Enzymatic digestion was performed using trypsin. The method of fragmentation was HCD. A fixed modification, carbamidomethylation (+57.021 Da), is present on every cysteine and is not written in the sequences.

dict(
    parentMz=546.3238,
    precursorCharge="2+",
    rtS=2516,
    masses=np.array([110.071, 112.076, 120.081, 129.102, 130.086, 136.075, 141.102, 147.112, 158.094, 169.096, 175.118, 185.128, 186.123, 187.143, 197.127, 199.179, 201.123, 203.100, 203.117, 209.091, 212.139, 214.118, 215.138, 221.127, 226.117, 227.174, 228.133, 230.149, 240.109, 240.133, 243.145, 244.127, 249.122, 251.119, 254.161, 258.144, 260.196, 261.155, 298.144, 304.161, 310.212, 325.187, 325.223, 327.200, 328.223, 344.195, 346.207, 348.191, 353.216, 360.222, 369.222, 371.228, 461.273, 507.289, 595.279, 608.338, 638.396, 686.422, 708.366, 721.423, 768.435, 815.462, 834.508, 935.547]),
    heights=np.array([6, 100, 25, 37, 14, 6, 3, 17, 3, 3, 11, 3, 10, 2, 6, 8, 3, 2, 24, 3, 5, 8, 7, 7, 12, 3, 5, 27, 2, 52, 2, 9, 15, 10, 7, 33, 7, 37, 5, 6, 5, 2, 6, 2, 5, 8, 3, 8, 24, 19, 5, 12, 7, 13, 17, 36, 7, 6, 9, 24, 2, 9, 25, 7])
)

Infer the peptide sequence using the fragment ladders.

Precursor (2+) at m/z 546.3238: neutral mass 1090.633 Da.

With water plus a proton (19.018) as the starting point, the y ladder from the C-terminus reads:
y1 147.112: +128.094 = K
y2 261.155: +114.043 = N
y3 360.222: +99.067 = V
y4 507.289: +147.067 = F
y5 608.338: +101.049 = T
y6 721.423: +113.085 = L/I
y7 834.508: +113.085 = L/I
Taking the last y ion from MH+ leaves 257.13 = possibly A + W, or E + K, or R + T

b ladder as read from the N-terminus, with a proton (1.007) as the base:
b2 258.144: +257.137 = possibly E + K, or R + T
b3 371.228: +113.084 = L/I

These singly charged ions give only part of the sequence: [gap 257.137]LLTFVNK. I and L are not distinguished.

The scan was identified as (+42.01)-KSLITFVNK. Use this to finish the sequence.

(+42.01)-KS accounts for the 257.137 gap (calc. 257.138).
The whole peptide comes to 1090.639 Da, against 1090.633 measured.

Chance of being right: 0.98
Interpreted peaks:
  240.133 b2-H2O
  129.102 y1-H2O
  261.155 y2
  608.338 y5
  258.144 b2
  230.149 a2
  834.508 y7
  120.081 imm(F)
  353.216 b3-H2O
  721.423 y6
  360.222 y3
  147.112 y1
  249.122 int. TF
  130.086 y1-NH3
  507.289 y4
  371.228 b3
  186.123 int. VN-CO
  244.127 y2-NH3
  214.118 int. VN
  348.191 int. TFV
  199.179 int. LI-CO
  215.138 int. IT
  221.127 int. TF-CO
  461.273 y8++
  197.127 int. IT-H2O
  310.212 int. LIT-H2O
  328.223 int. LIT
  201.123 int. SL
  227.174 int. LI
  187.143 int. IT-CO
  243.145 y2-H2O